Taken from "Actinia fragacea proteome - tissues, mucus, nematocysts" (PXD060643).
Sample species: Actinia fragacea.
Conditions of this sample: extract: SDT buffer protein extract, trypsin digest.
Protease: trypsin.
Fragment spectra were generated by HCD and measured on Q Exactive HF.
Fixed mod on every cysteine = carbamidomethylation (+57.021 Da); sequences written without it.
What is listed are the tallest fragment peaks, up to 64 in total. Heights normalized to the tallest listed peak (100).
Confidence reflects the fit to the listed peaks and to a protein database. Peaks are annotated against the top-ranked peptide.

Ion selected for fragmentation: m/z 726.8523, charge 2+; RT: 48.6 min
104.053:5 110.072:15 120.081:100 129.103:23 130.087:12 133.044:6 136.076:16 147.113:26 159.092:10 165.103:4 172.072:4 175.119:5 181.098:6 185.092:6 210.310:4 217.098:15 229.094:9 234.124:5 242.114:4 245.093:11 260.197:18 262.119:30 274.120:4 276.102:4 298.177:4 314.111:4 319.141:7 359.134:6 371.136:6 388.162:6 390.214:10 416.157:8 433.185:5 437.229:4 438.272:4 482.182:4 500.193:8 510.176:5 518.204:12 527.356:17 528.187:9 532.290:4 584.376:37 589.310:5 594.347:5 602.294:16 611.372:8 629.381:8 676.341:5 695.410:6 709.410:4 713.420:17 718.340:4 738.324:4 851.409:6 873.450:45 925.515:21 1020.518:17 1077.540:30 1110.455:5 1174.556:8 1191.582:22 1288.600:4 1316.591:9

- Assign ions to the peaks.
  [(147.113, "y1"), (260.197, "y2"), (527.356, "y5"), (584.376, "y6"), (713.420, "y7"), (873.450, "y8"), (437.229, "y8(2+)"), (1020.518, "y9"), (1077.540, "y10"), (1191.582, "y11"), (262.119, "b2"), (433.185, "b4"), (129.103, "y1-H2O"), (130.087, "y1-NH3"), (695.410, "y7-H2O"), (1174.556, "y11-NH3"), (245.093, "b2-NH3"), (359.134, "b3-NH3"), (416.157, "b4-NH3"), (234.124, "a2"), (718.340, "p-NH3(2+)"), (172.072, "internal NG"), (229.094, "internal NN"), (319.141, "internal NGF"), (120.081, "F immonium"), (133.044, "C(cam) immonium")]

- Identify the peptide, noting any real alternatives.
  FNNGFCEGPGLLK
Reliability: firm
Competing matches: none